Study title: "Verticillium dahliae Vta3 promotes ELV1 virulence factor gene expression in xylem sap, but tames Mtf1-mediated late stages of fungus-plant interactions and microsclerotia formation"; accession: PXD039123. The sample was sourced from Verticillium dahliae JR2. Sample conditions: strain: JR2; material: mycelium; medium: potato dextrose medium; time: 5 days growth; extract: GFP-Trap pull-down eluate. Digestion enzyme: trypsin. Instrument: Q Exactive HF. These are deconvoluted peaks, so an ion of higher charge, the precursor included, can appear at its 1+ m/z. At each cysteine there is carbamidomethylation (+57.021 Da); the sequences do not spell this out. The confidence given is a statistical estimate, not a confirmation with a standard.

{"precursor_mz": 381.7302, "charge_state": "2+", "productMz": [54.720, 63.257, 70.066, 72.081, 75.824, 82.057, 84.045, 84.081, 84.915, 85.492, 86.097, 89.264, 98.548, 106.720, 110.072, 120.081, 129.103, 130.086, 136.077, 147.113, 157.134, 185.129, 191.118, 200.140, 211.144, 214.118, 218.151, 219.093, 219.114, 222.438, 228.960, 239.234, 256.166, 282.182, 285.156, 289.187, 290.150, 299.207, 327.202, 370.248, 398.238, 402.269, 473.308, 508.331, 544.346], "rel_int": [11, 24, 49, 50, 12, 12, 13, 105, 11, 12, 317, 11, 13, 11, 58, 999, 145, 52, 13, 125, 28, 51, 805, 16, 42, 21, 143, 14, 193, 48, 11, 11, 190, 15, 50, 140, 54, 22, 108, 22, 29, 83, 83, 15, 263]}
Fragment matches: y1+ at 147.113, y2+ at 218.151, y3+ at 289.187, y4+ at 402.269, y5+ at 473.308, y6+ at 544.346, b2+ at 219.114, b3+ at 290.150, y1-H2O+ at 129.103, y1-NH3+ at 130.086, y2-H2O+ at 200.140, a2+ at 191.118, internal AL-CO at 157.134, internal AL at 185.129, internal AAL at 256.166, internal AALA at 327.202, K-NH3 immonium at 84.081, L/I immonium at 86.097, F immonium at 120.081
Candidate sequences:
- AFAALAAK | 99%
Chemical formula: C36H59N9O9
Calculated monoisotopic mass: 761.4436 Da
Mass error: +3.0 ppm
Explained intensity: 87%
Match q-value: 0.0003
Protein match: Uncharacterized protein (BJF96_g5761, A0A2J8F5Z6)
Taxon: Verticillium dahliae
Observed mass: 761.446 Da